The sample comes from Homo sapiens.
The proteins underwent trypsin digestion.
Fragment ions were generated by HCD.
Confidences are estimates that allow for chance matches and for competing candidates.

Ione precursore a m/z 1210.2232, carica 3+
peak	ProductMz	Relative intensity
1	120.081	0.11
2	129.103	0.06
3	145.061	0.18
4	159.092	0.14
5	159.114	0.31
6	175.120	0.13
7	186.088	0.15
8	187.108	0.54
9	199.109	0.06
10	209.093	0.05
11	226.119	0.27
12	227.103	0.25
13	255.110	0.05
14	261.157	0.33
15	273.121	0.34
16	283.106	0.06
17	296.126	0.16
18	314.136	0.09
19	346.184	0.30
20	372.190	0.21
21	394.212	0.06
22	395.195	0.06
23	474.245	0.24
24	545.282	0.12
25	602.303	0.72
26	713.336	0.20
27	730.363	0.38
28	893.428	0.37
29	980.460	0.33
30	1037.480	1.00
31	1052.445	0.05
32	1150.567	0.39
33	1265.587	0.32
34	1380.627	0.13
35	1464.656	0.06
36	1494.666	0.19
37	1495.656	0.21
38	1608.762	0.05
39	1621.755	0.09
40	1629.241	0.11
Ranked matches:
1) VSGQPQ(deam)SVTASSDKAFEDWLNDDLGSYQGAQGNR, 45%
2) VSGQPQSVTASSDKAFEDWLN(deam)DDLGSYQGAQGNR, 40%
The doubt is over which residue is modified.
From protein: ADP-ribosylation factor GTPase-activating protein 1 (ARFGAP1, Q8N6T3) | Location: 149-182 | Protein's organism: Homo sapiens | Observed mass: 3627.648 Da
Fragment matches (best match): Imm-F 120.081 | internal SG 145.061 | Imm-W 159.092 | a_2 159.114 | y_1 175.120 | internal GQ 186.088 | b_2 187.108 | internal PQ(deam)-CO 199.109 | b_3-H2O 226.119 | internal PQ(deam) 227.103 | internal SGQ-H2O 255.110 | internal SGQ 273.121 | internal PQ(deam)S-H2O 296.126 | internal PQ(deam)S 314.136 | y_3 346.184 | b_4 372.190 | y_4 474.245 | y_5 545.282 | y_6 602.303 | y_7-NH3 713.336 | y_7 730.363 | y_8 893.428 | y_9 980.460 | y_10 1037.480 | y_11 1150.567 | y_12 1265.587 | y_13 1380.627 | y_14 1494.666 | y_30²⁺ 1629.241